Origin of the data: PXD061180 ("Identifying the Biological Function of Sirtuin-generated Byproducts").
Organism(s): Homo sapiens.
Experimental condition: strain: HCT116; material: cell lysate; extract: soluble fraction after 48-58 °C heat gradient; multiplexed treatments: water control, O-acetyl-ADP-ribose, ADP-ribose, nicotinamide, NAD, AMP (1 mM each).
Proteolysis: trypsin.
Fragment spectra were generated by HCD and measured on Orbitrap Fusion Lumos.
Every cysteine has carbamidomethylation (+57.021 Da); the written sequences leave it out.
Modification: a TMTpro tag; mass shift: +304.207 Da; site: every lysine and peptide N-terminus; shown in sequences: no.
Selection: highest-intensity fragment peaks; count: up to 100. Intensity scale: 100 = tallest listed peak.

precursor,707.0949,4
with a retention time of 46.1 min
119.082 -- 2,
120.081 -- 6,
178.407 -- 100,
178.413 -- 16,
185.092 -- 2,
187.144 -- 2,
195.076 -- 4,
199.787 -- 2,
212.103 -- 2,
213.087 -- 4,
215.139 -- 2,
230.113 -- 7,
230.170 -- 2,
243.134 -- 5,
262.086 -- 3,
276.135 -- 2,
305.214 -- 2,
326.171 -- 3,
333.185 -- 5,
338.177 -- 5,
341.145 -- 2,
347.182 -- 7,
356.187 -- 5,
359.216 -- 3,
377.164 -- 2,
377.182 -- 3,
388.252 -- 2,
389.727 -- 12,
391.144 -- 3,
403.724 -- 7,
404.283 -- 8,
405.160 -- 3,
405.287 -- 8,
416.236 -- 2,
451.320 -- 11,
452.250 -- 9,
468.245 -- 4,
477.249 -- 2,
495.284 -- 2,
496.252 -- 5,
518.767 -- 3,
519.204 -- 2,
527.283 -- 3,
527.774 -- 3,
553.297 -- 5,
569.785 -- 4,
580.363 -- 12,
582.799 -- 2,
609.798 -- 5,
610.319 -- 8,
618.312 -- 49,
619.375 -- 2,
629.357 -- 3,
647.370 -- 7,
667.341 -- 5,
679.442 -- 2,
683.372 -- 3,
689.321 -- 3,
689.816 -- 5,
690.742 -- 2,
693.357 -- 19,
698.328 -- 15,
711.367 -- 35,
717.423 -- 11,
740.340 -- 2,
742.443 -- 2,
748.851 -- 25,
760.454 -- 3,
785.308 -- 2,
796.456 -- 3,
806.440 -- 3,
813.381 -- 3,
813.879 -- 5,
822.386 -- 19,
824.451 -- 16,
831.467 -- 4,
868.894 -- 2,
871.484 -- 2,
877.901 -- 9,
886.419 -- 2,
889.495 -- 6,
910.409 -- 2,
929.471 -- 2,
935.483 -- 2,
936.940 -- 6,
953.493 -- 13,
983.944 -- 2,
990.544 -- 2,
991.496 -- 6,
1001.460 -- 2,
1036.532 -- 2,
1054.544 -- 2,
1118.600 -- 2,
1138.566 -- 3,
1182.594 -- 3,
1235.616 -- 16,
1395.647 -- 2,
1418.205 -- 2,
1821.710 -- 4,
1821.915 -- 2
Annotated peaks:
- 120.081: imm(F)
- 187.144: internal TL-28
- 212.103: internal TQ-18
- 215.139: internal TL
- 230.113: internal TQ
- 243.134: internal LE
- 262.086: internal TC
- 276.135: internal QF
- 305.214: intact tag
- 359.216: y3(2+)
- 377.182: internal TQF
- 405.160: internal CPF
- 416.236: y4(2+)
- 451.320: y1
- 452.250: b1
- 496.252: y5(2+)
- 519.204: internal PFCN
- 553.297: b2
- 569.785: y6(2+)
- 580.363: y2
- 609.798: y7-17(2+)
- 610.319: b3
- 618.312: y7(2+)
- 647.370: b4-64
- 683.372: a4
- 689.321: y8-18(2+)
- 689.816: y8-17(2+)
- 693.357: b4-18
- 698.328: y8(2+)
- 711.367: b4
- 717.423: y3
- 740.340: y9-17(2+)
- 748.851: y9(2+)
- 760.454: b5-64
- 785.308: internal PFCNHE
- 796.456: a5
- 806.440: b5-18
- 813.381: y10-18(2+)
- 813.879: y10-17(2+)
- 822.386: y10(2+)
- 824.451: b5
- 831.467: y4
- 877.901: y11-17(2+)
- 886.419: y11(2+)
- 889.495: b6-64
- 935.483: b6-18
- 936.940: y12(2+)
- 953.493: b6
- 990.544: b7-64
- 991.496: y5
- 1001.460: y13(2+)
- 1036.532: b7-18
- 1054.544: b7
- 1118.600: b8-64
- 1138.566: y6
- 1182.594: b8
- 1235.616: y7
- 1395.647: y8
Best match: M(ox)TGTLETQFTCPFCNHEK
Confidence in the match: high
Mods: oxidation on M1; Chemical formula: C109[13C]14H191N27[15N]4O38S3; Bond coverage: 17 of 17; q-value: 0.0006; Precursor neutral mass: 2824.350 Da